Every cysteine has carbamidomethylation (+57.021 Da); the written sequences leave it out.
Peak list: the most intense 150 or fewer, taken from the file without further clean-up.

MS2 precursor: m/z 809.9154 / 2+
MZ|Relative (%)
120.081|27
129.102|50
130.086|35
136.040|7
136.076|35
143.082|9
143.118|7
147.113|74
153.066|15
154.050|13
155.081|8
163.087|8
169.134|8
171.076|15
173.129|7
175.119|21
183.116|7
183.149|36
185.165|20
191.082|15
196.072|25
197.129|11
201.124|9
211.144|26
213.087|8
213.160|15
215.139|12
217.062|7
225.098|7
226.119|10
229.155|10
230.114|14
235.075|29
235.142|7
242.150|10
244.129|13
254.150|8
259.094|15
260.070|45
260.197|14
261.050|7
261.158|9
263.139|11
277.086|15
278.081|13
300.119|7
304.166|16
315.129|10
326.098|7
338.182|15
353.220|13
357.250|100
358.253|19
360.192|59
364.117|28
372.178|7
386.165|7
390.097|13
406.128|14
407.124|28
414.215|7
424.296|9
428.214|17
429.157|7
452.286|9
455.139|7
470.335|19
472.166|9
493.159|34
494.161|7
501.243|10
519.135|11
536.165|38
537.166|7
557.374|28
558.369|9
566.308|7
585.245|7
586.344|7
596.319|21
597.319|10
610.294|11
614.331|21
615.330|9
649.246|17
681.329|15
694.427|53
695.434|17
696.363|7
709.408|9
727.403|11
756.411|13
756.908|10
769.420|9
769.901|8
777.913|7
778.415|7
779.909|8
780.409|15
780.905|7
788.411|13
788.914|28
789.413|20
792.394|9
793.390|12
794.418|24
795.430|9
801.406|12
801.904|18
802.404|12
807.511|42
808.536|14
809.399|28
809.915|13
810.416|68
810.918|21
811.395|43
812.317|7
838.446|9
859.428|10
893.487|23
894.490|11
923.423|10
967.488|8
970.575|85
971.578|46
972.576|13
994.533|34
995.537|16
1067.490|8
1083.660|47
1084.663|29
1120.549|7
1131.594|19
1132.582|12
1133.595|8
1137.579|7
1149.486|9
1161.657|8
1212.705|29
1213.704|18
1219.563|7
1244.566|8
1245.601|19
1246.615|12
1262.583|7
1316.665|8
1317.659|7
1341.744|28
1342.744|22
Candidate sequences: {"(carb)-SM(ox)EEIYLHSLPIK": "high, 90%"}
Chemical formula: C72H115N17O23S | Monoisotopic mass: 1617.8072 Da | Intensity explained: 41% | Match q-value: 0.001 | Neutral mass: 1617.816 Da
Labelled peaks: 147.113 y(1) +K; 260.197 y(2) +I; 357.250 y(3) +P; 470.335 y(4) +L; 694.427 y(6) +HS; 807.511 y(7) +L; 970.575 y(8) +Y; 1083.660 y(9) +I; 1212.705 y(10) +E; 1341.744 y(11) +E; 278.081 b(2) +(carb)-SM(ox); 407.124 b(3) +E; 536.165 b(4) +E; 649.246 b(5) +I; 812.317 b(6) +Y; 1149.486 b(9) +LHS; 1262.583 b(10) +L; 129.102 y(1)-H2O; 130.086 y(1)-NH3; 260.070 b(2)-H2O; 472.166 b(4)-CH4SO; 1244.566 b(10)-H2O; 777.913 precursor-CH4SO 2+; 801.406 precursor-NH3 2+; 809.915 precursor 2+; 338.182 internal-LHS; 372.178 internal-EEI; 406.128 internal-M(ox)EE; 414.215 internal-YLH; 501.243 internal-YLHS; 136.076 immonium Y; 358.253 y(3) M+1; 537.166 b(4) M+1; 695.434 y(6) M+1; 778.415 precursor-CH4SO 2+ M+1; 801.904 precursor-NH3 2+ M+1; 802.404 precursor-NH3 2+ M+2; 971.578 y(8) M+1; 972.576 y(8) M+2; 1084.663 y(9) M+1; 1213.704 y(10) M+1; 1342.744 y(11) M+1

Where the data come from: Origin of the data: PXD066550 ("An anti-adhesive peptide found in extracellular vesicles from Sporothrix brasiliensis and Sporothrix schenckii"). Species: Sporothrix sp. Digested with trypsin. The mass spectrometer used was Orbitrap Exploris 480, with HCD as the fragmentation method.